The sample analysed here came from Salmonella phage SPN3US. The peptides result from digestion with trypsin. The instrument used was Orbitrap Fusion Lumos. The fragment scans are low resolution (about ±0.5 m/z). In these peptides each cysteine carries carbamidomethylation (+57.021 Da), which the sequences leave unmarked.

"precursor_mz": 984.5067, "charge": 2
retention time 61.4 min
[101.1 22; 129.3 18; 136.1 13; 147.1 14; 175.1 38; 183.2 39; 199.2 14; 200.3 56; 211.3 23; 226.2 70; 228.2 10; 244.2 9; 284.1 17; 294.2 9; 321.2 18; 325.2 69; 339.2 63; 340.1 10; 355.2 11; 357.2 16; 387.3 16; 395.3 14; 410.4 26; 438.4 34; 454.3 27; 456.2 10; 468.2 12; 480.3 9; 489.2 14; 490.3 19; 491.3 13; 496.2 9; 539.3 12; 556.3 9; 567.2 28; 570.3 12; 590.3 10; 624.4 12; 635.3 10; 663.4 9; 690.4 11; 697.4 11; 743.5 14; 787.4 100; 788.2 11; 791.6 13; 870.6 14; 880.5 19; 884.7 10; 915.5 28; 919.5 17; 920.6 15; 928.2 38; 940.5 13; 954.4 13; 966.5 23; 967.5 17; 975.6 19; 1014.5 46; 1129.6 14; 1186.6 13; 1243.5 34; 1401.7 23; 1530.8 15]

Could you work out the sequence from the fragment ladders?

The precursor m/z of 984.5067 at charge 2+ translates to a neutral mass of 1966.999 Da.

y ladder (C-terminus first), start = water + proton (19.018):
y1 175.1: +156.1 = R
y3 387.3: +212.2 = maybe D + P, or L/I + V; order not shown
y(n) 690.4: +303.1 = maybe F + R, or M(+15.99) + R; order not shown
y(n) 787.4: +97.0 = P
y(n) 915.5: +128.1 = K/Q
y(n) 1014.5: +99.0 = V
y(n) 1129.6: +115.1 = D
y(n) 1186.6: +57.0 = G
y(n) 1243.5: +56.9 = G
y(n) 1401.7: +158.2 = maybe A + S, or G + T; order not shown
y(n) 1530.8: +129.1 = E
Final y -> MH+: 437.2 = a gap, not read here

With a proton (1.007) as the starting point, the b ladder from the N-terminus reads:
b2 211.3: +210.3 = maybe L/I + P; order not shown
b3 339.2: +127.9 = K/Q
b4 438.4: +99.2 = V
b5 567.2: +128.8 = E
b6 624.4: +57.2 = G
b(n) 954.4: +330.0 = a gap, not read here

Given the precursor mass, the b ion at 624.4 and the y ion at 1243.5 break bonds that are 101.1 apart: T

That gives (210.3 Da)(K/Q)VEGTGGDV(K/Q)P(303.1 Da)(212.2 Da)R; these steps do not settle the rest.

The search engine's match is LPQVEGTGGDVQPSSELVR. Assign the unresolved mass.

210.3: LP, 210.137 by calculation
303.1: SSE, 303.107 by calculation
212.2: LV, 212.152 by calculation
Its calculated mass is 1966.996 Da, and the precursor gives 1966.999.

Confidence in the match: 0.99
Fragment ions:
175.1 y1
387.3 y3
690.4 y6
787.4 y7
915.5 y8
1014.5 y9
1129.6 y10
1186.6 y11
1243.5 y12
1401.7 y14
1530.8 y15
928.2 y18^2
211.3 b2
339.2 b3
438.4 b4
567.2 b5
624.4 b6
954.4 b10
870.6 y17-18^2
321.2 b3-18
183.2 a2
539.3 a5
697.4 a7
975.6 precursor-18^2